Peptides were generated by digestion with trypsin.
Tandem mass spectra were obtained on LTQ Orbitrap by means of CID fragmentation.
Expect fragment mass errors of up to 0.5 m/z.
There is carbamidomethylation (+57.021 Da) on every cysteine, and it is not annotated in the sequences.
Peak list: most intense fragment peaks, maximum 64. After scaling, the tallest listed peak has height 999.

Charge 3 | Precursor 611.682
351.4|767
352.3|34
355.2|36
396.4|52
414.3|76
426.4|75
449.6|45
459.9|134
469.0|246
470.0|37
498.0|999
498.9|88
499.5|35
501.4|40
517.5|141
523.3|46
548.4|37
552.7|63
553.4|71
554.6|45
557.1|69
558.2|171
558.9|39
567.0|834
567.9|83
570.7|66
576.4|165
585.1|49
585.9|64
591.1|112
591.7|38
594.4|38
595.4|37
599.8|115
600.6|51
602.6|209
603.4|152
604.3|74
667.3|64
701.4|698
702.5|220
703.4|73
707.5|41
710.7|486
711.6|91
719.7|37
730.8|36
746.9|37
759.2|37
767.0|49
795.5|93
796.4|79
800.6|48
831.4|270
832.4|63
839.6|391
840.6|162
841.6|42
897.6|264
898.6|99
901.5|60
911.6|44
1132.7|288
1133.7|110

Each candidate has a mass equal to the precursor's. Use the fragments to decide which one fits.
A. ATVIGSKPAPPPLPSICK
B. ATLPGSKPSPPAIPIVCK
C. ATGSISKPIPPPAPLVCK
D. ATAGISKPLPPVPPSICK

D, sequence ATAGISKPLPPVPPSICK. Matched b and y fragment ions: 5 for A, 9 for B, 5 for C and 22 for D.

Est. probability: 0.99
Peak labels: y9^2+ (498.0), b12^2+ (567.0), y6^2+ (351.4), y6 (701.4), y13^2+ (710.7), b9 (839.6), b12 (1132.7), y16^2+ (831.4), y8 (897.6), b10^2+ (469.0), y6 isotope (702.5), b12-H2O^2+ (558.2), b9 isotope (840.6), b11^2+ (517.5), b10-H2O^2+ (459.9), b12 isotope (1133.7), y8 isotope (898.6), y15^2+ (795.5), b5 (414.3), b5-H2O (396.4), y14^2+ (767.0), y7 (800.6), b15^2+ (707.5), b6 (501.4)